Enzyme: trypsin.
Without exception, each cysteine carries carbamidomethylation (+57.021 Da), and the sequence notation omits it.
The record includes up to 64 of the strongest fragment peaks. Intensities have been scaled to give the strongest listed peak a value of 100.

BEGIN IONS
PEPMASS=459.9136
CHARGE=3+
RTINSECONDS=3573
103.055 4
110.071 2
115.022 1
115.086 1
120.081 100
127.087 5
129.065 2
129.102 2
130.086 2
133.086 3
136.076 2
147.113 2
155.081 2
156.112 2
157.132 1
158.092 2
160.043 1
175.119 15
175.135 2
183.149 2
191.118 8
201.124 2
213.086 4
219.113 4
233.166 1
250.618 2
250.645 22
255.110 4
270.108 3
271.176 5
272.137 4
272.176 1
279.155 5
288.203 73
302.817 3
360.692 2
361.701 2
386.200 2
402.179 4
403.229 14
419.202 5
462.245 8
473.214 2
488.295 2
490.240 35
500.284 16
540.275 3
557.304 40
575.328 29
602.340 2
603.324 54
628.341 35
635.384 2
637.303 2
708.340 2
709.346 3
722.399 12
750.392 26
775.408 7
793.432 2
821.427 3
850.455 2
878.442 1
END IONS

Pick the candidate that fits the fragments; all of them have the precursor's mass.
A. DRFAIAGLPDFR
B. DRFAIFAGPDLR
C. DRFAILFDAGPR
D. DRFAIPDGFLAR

Selected: B, DRFAIFAGPDLR. Matched b and y ions: 7 for A, 16 for B, 7 for C and 6 for D.

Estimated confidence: 0.99
Fragment assignments:
120.081 Imm-F
127.087 internal-GP-CO
129.065 internal-AG
155.081 internal-GP
158.092 y1-NH3
175.119 y1
191.118 internal-FA-CO
213.086 internal-PD
219.113 internal-FA
250.645 y4++
255.110 b2-NH3
270.108 internal-GPD
271.176 y2-NH3
272.137 b2
279.155 y5++
288.203 y2
386.200 y3-NH3
402.179 b3-NH3
403.229 y3
419.202 b3
462.245 a4
473.214 b4-NH3
488.295 internal-RFAI
490.240 b4
500.284 y4
540.275 y5-NH3
557.304 y5
575.328 a5
603.324 b5
628.341 y6
722.399 a6
750.392 b6
775.408 y7
793.432 a7
821.427 b7
850.455 a8
878.442 b8